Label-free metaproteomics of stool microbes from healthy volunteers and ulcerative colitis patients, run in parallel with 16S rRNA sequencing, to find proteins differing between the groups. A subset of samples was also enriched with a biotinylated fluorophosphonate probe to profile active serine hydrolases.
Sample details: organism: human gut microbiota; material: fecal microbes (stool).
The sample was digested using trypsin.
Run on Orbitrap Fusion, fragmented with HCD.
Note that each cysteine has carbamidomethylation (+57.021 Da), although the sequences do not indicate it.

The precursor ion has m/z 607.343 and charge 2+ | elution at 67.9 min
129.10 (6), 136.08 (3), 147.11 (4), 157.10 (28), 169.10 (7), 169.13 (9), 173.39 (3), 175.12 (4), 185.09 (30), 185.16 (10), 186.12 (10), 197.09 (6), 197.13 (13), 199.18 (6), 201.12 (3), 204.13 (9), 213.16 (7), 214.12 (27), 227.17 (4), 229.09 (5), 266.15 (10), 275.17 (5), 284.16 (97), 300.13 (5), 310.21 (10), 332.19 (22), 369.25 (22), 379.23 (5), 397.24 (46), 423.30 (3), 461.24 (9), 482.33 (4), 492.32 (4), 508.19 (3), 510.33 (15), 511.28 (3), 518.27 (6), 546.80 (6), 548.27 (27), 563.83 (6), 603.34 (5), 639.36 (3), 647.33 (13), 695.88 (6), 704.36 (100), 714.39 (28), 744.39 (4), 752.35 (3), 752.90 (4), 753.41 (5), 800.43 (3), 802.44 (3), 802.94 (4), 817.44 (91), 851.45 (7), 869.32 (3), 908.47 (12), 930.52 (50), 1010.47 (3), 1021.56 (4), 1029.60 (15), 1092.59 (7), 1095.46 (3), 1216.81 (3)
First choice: SPVILGVSEGAGK
Confidence in the match: 0.99
Modified residues: none
Chemical formula: C53H92N14O18
Intensity explained: 79%
Bond coverage: 12 of 12
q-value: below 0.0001
Neutral mass: 1212.671 Da
Residues the ladder does not order: none
Ion assignments:
mz,ion
147.11,y1 +K
204.13,y2 +G
275.17,y3 +A
332.19,y4 +G
461.24,y5 +E
548.27,y6 +S
647.33,y7 +V
704.36,y8 +G
817.44,y9 +L
930.52,y10 +I
1029.60,y11 +V
563.83,y12^2 +P
185.09,b2 +SP
284.16,b3 +V
397.24,b4 +I
510.33,b5 +L
129.10,y1-18
186.12,y2-18
266.15,b3-18
379.23,b4-18
492.32,b5-18
157.10,a2
369.25,a4
482.33,a5
169.13,int. PV-28
185.16,int. VI-28
197.13,int. PV
199.18,int. IL-28
213.16,int. VI
227.17,int. IL
310.21,int. PVI
423.30,int. PVIL